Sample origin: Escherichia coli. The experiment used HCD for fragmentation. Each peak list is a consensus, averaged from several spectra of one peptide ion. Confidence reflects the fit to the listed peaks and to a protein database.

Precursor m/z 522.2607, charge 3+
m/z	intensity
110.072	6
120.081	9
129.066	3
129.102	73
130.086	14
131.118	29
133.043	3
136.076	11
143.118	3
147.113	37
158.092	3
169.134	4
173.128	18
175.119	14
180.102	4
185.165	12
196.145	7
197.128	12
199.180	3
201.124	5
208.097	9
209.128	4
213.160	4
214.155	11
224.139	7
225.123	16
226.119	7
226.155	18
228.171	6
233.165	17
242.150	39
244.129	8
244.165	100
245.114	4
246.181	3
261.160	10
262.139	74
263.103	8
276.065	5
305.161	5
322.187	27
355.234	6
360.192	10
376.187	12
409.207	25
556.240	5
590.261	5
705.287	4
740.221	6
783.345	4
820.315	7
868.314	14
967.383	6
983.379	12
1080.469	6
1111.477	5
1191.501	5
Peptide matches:
1. LQIVKYDDAC(+57.02)DPK (confidence 99%)
Mods: carbamidomethylation on C10; Chemical formula: C68H109N17O23S; Monoisotopic mass: 1563.7603 Da; Bonds covered: 10 of 12; Protein: Leu/Ile/Val-binding protein (livJ, P0AD96); Residues: 67-79; Organism: Escherichia coli; Order not shown by the fragments: L1-Q2, A9-C10
Peak identities:
y1-H2O+: 129.102
y1-NH3+: 130.086
immonium C(cam): 133.043
immonium Y: 136.076
y1+: 147.113
y3++: 180.102
a2+: 214.155
b2-H2O+: 224.139
b2-NH3+: 225.123
y2-H2O+: 226.155
b2+: 242.150
y2+: 244.165
b3+: 355.234
y9++: 556.240
y5+: 590.261
y6+: 705.287
y7+: 820.315
y8+: 983.379
y9+: 1111.477